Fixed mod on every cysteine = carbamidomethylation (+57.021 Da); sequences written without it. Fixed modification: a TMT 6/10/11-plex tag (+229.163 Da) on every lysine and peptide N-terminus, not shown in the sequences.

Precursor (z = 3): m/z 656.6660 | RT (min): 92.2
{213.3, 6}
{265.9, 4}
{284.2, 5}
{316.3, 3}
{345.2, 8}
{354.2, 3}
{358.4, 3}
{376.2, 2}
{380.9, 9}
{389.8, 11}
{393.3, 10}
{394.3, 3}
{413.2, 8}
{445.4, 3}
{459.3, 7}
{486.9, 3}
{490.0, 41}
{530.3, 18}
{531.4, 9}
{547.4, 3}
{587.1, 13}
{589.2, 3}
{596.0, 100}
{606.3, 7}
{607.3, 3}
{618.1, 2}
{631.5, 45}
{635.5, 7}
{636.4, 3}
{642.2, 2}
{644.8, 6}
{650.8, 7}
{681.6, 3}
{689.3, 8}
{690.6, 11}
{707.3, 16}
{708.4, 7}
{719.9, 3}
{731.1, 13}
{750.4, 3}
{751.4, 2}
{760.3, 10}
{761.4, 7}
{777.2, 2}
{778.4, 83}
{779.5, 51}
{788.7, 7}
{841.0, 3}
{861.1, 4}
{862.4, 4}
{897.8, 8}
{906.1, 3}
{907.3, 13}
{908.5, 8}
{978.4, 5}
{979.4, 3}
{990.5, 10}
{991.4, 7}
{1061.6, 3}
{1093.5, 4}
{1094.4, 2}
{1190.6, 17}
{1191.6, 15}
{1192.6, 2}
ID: QTFTAPDAEFTHFAR
Reliability: 99%
Modified residues: only the fixed ones; Formula: C87[13C]4H131N22[15N]O26; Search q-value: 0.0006; From protein: phosphoglycerate mutase (2,3-diphosphoglycerate-independent) (iPGM, A0SNX3); Residues: 308-322; Species: Paratrimastix pyriformis; Observed mass: 1966.976 Da; Cleavage: one end was not made by the enzyme
Ion assignments: y10++ or b9++ at 596.0, y6 or b5 at 778.4, y11++ or y5 at 631.5, y8++ at 490.0, y4 at 530.3, b9 or y10 at 1190.6, b4 at 707.3, b9-H2O++ or y10-H2O++ at 587.1, y7 at 907.3, y6++ or b5++ at 389.8, b7 at 990.5, y3 at 393.3, y6-H2O or b5-H2O at 760.3, b4-H2O at 689.3, b14++ at 897.8, y7 13C at 908.5, b3 at 606.3, b4 13C at 708.4, b7 13C at 991.4, b2 at 459.3, y8 at 978.4, y9 at 1093.5, b8 at 1061.6, y3 13C at 394.3, b1 at 358.4, y8 13C at 979.4, b3 13C at 607.3, b11++ at 719.9, y9++ at 547.4, y9 13C at 1094.4, y3-NH3 at 376.2

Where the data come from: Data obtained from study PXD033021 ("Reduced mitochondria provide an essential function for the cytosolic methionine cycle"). Sample organism: Paratrimastix pyriformis. Sample details: material: cells; tmt channels: differential centrifugation subcellular fractions (LOPIT). Proteins were cut into peptides with trypsin. Precursors were fragmented using CID; instrument: Orbitrap Fusion. Fragment masses are of low resolution, good to about 0.5 m/z.